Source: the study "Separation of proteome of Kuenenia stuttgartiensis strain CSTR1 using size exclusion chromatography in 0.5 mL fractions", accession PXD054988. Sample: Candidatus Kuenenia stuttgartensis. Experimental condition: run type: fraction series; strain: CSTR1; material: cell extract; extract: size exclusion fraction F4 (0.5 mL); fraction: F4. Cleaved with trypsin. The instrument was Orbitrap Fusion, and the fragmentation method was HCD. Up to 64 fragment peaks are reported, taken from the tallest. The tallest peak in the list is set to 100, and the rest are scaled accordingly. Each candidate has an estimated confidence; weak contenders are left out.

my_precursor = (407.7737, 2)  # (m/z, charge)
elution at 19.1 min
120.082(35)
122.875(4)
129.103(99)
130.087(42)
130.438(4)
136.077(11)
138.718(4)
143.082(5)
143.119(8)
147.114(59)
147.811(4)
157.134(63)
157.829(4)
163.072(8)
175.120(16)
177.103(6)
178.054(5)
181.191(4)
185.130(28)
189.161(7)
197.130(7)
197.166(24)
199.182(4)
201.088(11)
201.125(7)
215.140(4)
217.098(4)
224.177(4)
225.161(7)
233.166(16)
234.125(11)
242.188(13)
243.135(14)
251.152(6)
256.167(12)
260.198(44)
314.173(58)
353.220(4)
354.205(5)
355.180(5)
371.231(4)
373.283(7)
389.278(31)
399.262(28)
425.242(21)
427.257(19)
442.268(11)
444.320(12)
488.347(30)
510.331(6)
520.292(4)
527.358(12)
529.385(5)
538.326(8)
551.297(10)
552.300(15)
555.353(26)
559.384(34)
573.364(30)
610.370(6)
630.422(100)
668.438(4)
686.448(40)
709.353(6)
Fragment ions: y1 +K = 147.114, y2 +L = 260.198, y3 +I = 373.283, y4 +A = 444.320, y5 +E = 573.364, y6 +L = 686.448, b2 +KL = 242.188, b3 +E = 371.231, b4 +A = 442.268, b5 +I = 555.353, b6 +L = 668.438, y1-H2O = 129.103, y1-NH3 = 130.087, b2-H2O = 224.177, b2-NH3 = 225.161, b3-H2O = 353.220, b3-NH3 = 354.205, b4-NH3 = 425.242, b5-NH3 = 538.326, a5 = 527.358, parent-NH3²⁺ = 399.262, internal LEA = 314.173, internal LEAI = 427.257
Putative peptide: KLEAILK (99%)
Formula: C38H71N9O10 | Theoretical neutral mass: 813.5324 Da | Error: +0.6 ppm | Bond coverage: 6 of 6 | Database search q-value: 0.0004 | Organism: Kuenenia stuttgartiensis | Order not shown by the fragments: none